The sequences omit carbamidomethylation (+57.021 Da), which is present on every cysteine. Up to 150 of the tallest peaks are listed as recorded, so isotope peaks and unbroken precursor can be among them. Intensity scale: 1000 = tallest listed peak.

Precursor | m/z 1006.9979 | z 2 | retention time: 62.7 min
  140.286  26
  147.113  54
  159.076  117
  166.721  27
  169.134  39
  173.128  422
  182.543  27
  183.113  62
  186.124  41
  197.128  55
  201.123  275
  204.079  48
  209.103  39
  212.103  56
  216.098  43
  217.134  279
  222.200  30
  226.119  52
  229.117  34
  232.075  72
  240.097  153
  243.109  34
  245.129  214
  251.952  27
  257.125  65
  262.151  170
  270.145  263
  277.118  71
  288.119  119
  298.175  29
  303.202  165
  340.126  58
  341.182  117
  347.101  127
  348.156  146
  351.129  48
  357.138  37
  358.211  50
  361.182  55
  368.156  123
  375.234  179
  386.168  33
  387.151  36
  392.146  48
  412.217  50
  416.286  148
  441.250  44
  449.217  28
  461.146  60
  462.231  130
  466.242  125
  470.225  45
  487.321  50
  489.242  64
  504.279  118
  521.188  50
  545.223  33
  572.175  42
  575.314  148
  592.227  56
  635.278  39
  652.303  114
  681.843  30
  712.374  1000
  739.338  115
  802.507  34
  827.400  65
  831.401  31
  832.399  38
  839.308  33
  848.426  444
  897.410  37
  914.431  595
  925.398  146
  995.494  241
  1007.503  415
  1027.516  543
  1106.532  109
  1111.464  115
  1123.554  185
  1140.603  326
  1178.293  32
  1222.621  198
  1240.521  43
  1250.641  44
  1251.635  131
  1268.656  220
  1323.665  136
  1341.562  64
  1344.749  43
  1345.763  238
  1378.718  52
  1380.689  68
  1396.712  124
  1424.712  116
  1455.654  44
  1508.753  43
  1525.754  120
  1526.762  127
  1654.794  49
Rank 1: SLSAEEQQLLSDHAELSR [high]
PTMs: none
Formula: C83H137N25O33
Precursor mass error: +0.1 ppm
Bond coverage: 14 of 17
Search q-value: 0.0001
Stretches of unproven order: S1-L2, S3-A4, S17-R18
Fragment annotation: 712.374 (y6+), 914.431 (y8+), 1027.516 (y9+), 173.128 (a2+), 1140.603 (y10+), 201.123 (b2+), 270.145 (b3-H2O+), 1268.656 (y11+), 375.234 (y3+), 262.151 (y2+), 575.314 (y5+), 1251.635 (y11-NH3+), 1526.762 (y13+ 13C), 1396.712 (y12+), 368.156 (int(EQQ-H2O)), 1525.754 (y13+), 288.119 (int(SAE)), 504.279 (y4+), 341.182 (b4-H2O+), 159.076 (int(SA)), 257.125 (int(QQ)), 827.400 (y7+), 183.113 (b2-H2O+), 340.126 (int(SDH)), 1378.718 (y12-H2O+), 358.211 (y3-NH3+), 1654.794 (y14+), 470.225 (b5-H2O+), 1250.641 (y11-H2O+), 209.103 (int(HA)), 897.410 (y8-NH3+), 387.151 (int(EEQ)), 386.168 (int(EQQ))

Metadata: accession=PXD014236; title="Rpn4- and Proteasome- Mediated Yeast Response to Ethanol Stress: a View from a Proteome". The specimen is from Saccharomyces cerevisiae. Peptides were produced with trypsin as the protease. The instrument used was Q Exactive HF.